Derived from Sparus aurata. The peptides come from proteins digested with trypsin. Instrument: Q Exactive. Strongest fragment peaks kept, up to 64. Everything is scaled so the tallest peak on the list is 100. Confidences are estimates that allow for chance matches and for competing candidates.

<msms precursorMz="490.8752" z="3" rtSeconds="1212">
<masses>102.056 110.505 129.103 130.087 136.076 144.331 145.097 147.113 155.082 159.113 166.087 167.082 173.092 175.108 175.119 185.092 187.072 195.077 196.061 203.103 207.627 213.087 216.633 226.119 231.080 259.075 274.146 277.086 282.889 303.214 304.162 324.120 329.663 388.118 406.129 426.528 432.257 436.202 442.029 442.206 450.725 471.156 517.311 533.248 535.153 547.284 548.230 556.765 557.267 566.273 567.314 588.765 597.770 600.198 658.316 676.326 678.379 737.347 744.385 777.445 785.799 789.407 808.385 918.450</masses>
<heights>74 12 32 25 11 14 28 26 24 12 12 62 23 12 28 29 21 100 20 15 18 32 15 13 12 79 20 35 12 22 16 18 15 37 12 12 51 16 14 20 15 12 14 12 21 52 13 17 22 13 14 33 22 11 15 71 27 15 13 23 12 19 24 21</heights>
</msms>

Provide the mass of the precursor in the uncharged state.
From (m/z − 1.00728) × 3 we get 1469.604 Da.

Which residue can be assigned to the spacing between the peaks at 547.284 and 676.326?
The observed gap, 129.042, agrees with the residue mass of glutamate (E), 129.043.

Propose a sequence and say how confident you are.
EM(ox)EM(ox)ELEDERK
Reliability: 99%
Other candidates: -

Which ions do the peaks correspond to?
259.075 [b2-H2O], 102.056 [a1], 676.326 [y5], 547.284 [y4], 432.257 [y3], 388.118 [b3-H2O], 277.086 [b2], 588.765 [y9-H2O^2], 129.103 [y1-H2O], 213.087 [b2-CH4SO], 147.113 [y1], 130.087 [y1-NH3], 303.214 [y2], 597.770 [y9^2], 535.153 [b4-H2O], 918.450 [y7], 274.146 [y4^2], 789.407 [y6], 207.627 [y3-H2O^2], 329.663 [y5-H2O^2], 658.316 [y5-H2O], 450.725 [y7-H2O^2], 216.633 [y3^2], 406.129 [b3], 533.248 [y8^2]

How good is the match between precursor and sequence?
Taking 490.8744 as the calculated m/z, the error equals +1.6 ppm.

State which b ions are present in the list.
b2 and b3.

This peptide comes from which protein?
Myosin-9 (MYH9, A0A671YF00), residues 1605 to 1615.